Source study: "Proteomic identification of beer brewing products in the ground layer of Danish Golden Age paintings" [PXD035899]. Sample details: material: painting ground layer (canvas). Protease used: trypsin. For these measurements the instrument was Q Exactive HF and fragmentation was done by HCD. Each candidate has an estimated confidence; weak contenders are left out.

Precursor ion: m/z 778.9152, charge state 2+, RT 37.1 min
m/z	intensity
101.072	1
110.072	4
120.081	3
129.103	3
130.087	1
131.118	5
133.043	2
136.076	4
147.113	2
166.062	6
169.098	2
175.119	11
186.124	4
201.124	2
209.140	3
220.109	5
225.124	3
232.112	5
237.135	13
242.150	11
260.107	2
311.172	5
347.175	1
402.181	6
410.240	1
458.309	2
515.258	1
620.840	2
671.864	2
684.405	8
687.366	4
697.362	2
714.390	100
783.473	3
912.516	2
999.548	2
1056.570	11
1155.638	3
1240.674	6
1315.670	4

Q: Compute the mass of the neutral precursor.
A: It comes to 1555.816 Da, via (m/z − 1.00728) × 2.

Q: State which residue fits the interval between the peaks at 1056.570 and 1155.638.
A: For a gap of 99.068, the match is valine (V), with residue mass 99.068.

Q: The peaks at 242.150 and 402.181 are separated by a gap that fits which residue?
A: The residue mass of cysteine (C) with carbamidomethylation is 160.031, which matches the gap of 160.031.

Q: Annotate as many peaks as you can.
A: 175.119 y1 | 458.309 y4 | 684.405 y6 | 783.473 y7 | 912.516 y8 | 999.548 y9 | 1056.570 y10 | 1155.638 y11 | 1315.670 y12 | 242.150 b2 | 402.181 b3 | 225.124 b2-NH3 | 101.072 immonium Q | 133.043 immonium C(cam)

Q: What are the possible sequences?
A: LQC(cam)VGSQ(deam)VPEAVLR
Conf.: firm

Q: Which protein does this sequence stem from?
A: Alpha-amylase inhibitor 0.28 (IMA1, P01083, Triticum aestivum), residues 57 to 70 (shared; other genes: 9).

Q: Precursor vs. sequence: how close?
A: The deviation from the calculated m/z of 778.9087 is +8.4 ppm.